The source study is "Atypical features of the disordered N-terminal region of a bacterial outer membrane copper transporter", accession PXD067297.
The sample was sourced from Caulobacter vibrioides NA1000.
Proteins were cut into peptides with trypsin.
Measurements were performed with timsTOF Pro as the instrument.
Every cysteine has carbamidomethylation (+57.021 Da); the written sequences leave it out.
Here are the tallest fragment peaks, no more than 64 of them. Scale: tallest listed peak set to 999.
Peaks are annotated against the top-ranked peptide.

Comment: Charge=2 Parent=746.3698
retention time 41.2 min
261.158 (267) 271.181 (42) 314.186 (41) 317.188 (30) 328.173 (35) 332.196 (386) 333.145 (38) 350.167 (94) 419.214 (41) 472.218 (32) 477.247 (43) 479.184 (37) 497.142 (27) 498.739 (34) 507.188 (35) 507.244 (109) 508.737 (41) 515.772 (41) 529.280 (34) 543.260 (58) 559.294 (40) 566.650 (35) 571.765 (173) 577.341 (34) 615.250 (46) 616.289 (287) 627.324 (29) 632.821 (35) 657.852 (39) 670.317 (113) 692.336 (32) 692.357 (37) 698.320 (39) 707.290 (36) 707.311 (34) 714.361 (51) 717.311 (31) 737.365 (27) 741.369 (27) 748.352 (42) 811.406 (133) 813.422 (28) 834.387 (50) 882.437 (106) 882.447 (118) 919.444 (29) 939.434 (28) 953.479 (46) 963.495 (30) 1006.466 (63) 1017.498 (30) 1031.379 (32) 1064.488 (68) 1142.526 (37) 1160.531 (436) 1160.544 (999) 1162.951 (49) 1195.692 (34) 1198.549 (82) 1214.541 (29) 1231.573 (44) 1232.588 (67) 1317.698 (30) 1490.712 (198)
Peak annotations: 834.387 is y7, 1006.466 is y9 +TA, 1160.544 is y11 +PG, 1231.573 is y12 +A, 616.289 is y12 2+, 261.158 is b2 +FL, 332.196 is b3 +A, 1142.526 is y11-H2O, 571.765 is y11-H2O 2+, 314.186 is b3-H2O, 737.365 is precursor-H2O 2+
Best candidate: FLAPGTAYAHIAME (50%)
Measured neutral mass: 1490.725 Da